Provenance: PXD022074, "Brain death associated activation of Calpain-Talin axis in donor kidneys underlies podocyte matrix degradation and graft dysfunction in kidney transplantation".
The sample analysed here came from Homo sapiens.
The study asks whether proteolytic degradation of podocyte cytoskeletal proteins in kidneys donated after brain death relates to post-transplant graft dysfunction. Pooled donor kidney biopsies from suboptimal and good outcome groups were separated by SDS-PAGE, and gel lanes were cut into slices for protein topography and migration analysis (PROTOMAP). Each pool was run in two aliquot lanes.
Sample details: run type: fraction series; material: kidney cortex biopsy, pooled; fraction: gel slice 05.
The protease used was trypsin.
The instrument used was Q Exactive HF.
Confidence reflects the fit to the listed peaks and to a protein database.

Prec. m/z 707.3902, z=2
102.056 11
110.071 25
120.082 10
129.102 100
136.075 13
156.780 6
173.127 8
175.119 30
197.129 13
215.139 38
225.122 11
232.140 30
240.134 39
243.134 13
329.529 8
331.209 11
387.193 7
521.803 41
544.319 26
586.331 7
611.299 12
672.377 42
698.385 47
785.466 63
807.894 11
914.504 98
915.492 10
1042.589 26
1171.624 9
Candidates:
1) ELEKELQNVVGR (confidence 0.99)
Calculated mass: 1412.7623 Da
Precursor error: +2.5 ppm
Explained intensity: 66%
Bonds covered: 9 of 11
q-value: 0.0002
Organism: Homo sapiens
Precursor neutral mass: 1412.766 Da
Residues the ladder does not order: E1-L2, N8-V9
Ions assigned:
- 102.056: a1
- 175.119: y1
- 215.139: a2
- 225.122: b2-18
- 232.140: y2
- 243.134: b2
- 331.209: y3
- 521.803: y9^2
- 544.319: y5
- 586.331: y10^2
- 611.299: b5-18
- 672.377: y6
- 698.385: precursor-18^2
- 785.466: y7
- 914.504: y8
- 1042.589: y9